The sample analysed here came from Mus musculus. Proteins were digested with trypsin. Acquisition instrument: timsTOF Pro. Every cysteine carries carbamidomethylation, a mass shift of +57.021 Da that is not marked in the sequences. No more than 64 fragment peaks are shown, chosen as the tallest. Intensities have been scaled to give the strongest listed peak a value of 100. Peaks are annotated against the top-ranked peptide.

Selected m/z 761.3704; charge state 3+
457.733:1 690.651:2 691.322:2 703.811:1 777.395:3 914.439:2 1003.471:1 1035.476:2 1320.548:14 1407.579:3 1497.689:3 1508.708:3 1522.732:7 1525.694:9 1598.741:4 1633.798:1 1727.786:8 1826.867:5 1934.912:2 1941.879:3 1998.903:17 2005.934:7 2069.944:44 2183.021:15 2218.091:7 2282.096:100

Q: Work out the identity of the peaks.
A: 457.73 y8^2+; 690.65 y19^3+; 777.40 y7; 1003.47 y19-CH4SO^2+; 1035.48 y19^2+; 1497.69 y13; 1598.74 y14; 1727.79 y15; 1826.87 y16; 1934.91 y18-CH4SO; 1941.88 y17; 1998.90 y18; 2005.93 y19-CH4SO; 2069.94 y19; 2183.02 y20; 2282.10 prec

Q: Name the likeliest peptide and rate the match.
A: VLAGDVETHAEM[+15.9949]VHGAFQAQR (99%)